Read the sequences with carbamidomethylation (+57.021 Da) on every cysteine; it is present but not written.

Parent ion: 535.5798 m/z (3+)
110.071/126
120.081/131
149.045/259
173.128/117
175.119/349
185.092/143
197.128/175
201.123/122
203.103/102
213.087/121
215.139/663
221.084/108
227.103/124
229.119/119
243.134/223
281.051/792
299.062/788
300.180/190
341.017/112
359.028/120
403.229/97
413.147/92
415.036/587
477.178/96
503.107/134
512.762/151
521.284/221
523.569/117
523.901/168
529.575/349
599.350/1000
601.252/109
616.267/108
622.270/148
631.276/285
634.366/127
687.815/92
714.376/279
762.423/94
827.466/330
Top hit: ETISASSEQLAQFR and a calcium ion in place of two protons (+37.947 Da), position not fixed by the fragments (0.40); alternatively anything else (0.60)
Precursor neutral mass: 1603.718 Da
Peak identities: 529.58 [precursor-H2O^3] | 175.12 [y1] | 631.28 [y11^2] | 521.28 [y4] | 622.27 [y11-H2O^2] | 120.08 [immonium F] | 634.37 [y5] | 213.09 [b2-H2O] | 203.10 [a2] | 762.42 [y6] | 687.82 [y12^2]

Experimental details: This one is from Bos taurus. Recorded for this sample: strain: Holstein; material: rumen epithelium. Proteins were cut into peptides with trypsin. Measured on Q Exactive HF (HCD).